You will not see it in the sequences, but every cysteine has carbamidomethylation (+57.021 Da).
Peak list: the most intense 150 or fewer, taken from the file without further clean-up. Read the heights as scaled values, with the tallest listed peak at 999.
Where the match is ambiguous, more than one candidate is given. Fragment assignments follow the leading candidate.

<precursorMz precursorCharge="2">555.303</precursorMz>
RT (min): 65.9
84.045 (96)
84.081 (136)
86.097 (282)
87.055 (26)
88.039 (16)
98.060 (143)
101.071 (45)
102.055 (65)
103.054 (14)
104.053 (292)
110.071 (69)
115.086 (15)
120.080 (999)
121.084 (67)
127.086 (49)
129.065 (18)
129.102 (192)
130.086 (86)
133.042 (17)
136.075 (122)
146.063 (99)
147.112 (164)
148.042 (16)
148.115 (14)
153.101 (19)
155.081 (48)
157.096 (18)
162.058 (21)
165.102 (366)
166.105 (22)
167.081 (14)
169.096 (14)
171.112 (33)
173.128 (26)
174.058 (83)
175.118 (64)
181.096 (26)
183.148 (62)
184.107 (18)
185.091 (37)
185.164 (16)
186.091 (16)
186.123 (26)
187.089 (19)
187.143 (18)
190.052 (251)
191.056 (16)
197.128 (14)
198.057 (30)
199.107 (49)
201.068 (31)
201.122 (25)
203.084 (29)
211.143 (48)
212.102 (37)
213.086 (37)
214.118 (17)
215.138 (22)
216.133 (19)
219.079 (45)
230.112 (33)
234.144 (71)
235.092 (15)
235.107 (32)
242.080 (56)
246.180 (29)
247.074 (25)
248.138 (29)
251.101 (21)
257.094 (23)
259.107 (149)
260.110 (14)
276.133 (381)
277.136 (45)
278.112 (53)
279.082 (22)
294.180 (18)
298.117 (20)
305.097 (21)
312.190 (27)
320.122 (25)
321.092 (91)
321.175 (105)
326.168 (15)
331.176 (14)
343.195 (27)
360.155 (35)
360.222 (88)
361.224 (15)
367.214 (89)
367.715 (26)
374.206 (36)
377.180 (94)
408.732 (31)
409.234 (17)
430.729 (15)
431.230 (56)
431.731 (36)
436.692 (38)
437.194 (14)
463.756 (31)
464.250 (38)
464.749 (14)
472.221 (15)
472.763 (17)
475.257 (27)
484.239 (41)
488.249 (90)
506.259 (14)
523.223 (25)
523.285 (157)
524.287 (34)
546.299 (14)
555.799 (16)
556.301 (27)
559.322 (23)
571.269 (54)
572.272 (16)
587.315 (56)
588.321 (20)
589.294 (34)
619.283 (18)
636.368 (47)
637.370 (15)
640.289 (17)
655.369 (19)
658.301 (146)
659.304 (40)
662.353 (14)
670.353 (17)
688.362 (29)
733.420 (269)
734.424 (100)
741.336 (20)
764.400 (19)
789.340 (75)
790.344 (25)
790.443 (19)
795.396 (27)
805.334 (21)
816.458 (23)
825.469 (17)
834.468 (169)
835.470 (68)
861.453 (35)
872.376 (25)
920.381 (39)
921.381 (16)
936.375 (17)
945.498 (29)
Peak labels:
y1 +K 147.112
y2 +V 246.180
y3 +N 360.222
y4 +Y 523.285
y5 +I 636.368
y6 +P 733.420
y6++ 367.214
y7 +T 834.468
b2 +FQ 276.133
b3 +T 377.180
b5 +PI 587.315
y1-H2O 129.102
y1-NH3 130.086
y3-NH3 343.195
y4-NH3 506.259
y7-H2O 816.458
y7-H2O++ 408.732
y8-NH3 945.498
y8-H2O++ 472.763
b2-NH3 259.107
b3-NH3 360.155
a2 248.138
a5 559.322
precursor-H2O++ 546.299
TP-CO internal 171.112
TP-H2O internal 181.096
PI-CO internal 183.148
NV-CO internal 186.123
TP internal 199.107
PI internal 211.143
QT-H2O internal 212.102
NV internal 214.118
QT internal 230.112
YN internal 278.112
TPI-H2O internal 294.180
TPI internal 312.190
PIY internal 374.206
PIYN internal 488.249
Q-NH3 immonium 84.045
K-NH3 immonium 84.081
L/I immonium 86.097
N immonium 87.055
Q immonium 101.071
F immonium 120.080
Y immonium 136.075
F immonium 13C 121.084
y1 13C 148.115
b2-NH3 13C 260.110
b2 13C 277.136
y3 13C 361.224
y6++ 13C 367.715
y7-H2O++ 13C 409.234
y4 13C 524.287
b5 13C 588.321
y5 13C 637.370
y6 13C 734.424
y7 13C 835.470
Leading candidate: FQTPIYNVK
Est. probability: 99%
Modifications: none | Molecular formula: C53H80N12O14 | Calculated monoisotopic mass: 1108.5917 Da | Intensity explained: 56% | Species: Sparus aurata

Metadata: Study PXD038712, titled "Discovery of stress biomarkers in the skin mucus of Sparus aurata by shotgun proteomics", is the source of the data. The sample was obtained from Sparus aurata. Gilthead seabream were exposed to mild and more intense levels of different stressors (overcrowding, repeated net-handling, hypoxia) in triplicate tanks, with four fish per tank sampled. Skin mucus proteomes were profiled by shotgun proteomics to find minimally invasive stress biomarkers and stress-related pathway changes. The sample: material: skin mucus; treatment: hypoxia. Digestion: trypsin. Measurements were performed with Q Exactive as the instrument.